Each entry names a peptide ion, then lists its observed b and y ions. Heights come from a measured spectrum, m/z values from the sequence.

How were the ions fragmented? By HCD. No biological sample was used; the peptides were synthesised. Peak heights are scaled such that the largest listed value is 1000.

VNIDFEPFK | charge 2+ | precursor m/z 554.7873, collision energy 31
391.234/1000 y3, 214.119/865 b2, 782.372/498 y6, 895.456/478 y7, 667.345/387 y5,
147.113/231 y1, 1009.499/167 y8, 520.277/141 y4, 294.181/83 y2, 327.203/45 b3,
448.232/21 y7++, 334.176/15 y5++, 718.341/14 b6

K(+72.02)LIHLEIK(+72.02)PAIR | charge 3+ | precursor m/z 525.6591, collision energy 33
456.293/1000 y4, 806.477/298 b6, 919.561/222 b7, 656.409/149 y5, 564.350/141 b4,
228.650/110 y4++, 769.493/107 y6, 677.434/100 b5, 175.119/89 y1, 359.240/81 y3,
1011.620/80 y8, 898.536/78 y7, 574.843/71 y9++, 403.742/57 b6++, 314.207/43 b2,
427.292/31 b3, 288.203/29 y2, 328.708/29 y5++, 282.679/19 b4++, 631.385/18 y10++,
1119.677/18 b8, 687.927/14 y11++, 339.221/12 b5++, 385.250/9 y6++, 1148.679/7 y9,
560.342/4 b8++, 506.313/4 y8++

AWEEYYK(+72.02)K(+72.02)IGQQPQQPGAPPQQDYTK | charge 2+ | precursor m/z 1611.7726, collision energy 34
976.473/1000 y8, 1201.585/359 y11, 879.421/121 y7, 1554.755/91 y14, 1042.452/90 b7,
654.309/63 y5